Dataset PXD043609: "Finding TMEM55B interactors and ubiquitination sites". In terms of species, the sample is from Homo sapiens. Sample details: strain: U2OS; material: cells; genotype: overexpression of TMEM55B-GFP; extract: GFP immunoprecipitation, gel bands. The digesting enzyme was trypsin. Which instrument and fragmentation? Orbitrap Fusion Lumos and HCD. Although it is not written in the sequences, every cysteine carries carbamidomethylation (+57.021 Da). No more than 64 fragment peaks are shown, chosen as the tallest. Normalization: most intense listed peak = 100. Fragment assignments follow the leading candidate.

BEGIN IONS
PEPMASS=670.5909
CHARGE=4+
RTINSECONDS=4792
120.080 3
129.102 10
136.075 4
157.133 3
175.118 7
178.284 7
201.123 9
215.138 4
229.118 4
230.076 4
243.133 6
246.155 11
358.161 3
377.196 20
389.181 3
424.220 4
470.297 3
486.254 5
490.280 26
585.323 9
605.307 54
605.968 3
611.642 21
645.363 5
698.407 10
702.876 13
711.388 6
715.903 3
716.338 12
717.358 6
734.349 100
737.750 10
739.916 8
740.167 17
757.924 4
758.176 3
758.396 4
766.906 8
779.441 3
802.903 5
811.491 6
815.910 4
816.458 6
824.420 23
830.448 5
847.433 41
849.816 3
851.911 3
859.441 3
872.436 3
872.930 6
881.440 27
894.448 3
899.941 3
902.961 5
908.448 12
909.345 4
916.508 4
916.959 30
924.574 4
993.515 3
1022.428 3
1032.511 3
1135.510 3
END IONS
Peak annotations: y1 +R at 175.12 | y2 +A at 246.16 | y3 +M at 377.20 | y4 +L at 490.28 | y5 +D at 605.31 | y6 +E at 734.35 | y7 +L at 847.43 | y7++ at 424.22 | y9 +NA at 1032.51 | b2 +DI at 229.12 | b4 +KE at 486.25 | b5 +V at 585.32 | b6 +L at 698.41 | b7 +L at 811.49 | b8 +L at 924.57 | b11++ +HNN at 645.36 | b12++ +D at 702.88 | b13++ +Q at 766.91 | b14++ +D at 824.42 | b15++ +N at 881.44 | b16++ +A at 916.96 | b16+++ at 611.64 | y6-H2O at 716.34 | b13-NH3++ at 758.40 | b14-NH3++ at 815.91 | b15-H2O++ at 872.44 | b15-NH3++ at 872.93 | b16-NH3++ at 908.45 | a2 at 201.12 | int. LE-CO at 215.14 | int. ND at 230.08 | int. LE at 243.13 | int. LED at 358.16 | int. IKEV at 470.30
Possible sequences: {"DIKEVLLLHNNDQDNALEDLMAR": "very strong"}
Modified residues: none
Theoretical neutral mass: 2678.3334 Da
Precursor mass error: +0.4 ppm
Cleavages seen: 18 of 22
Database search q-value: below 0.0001
Protein: Ubiquitin-associated protein 1 (UBAP1, Q9NZ09)
Observed mass: 2678.334 Da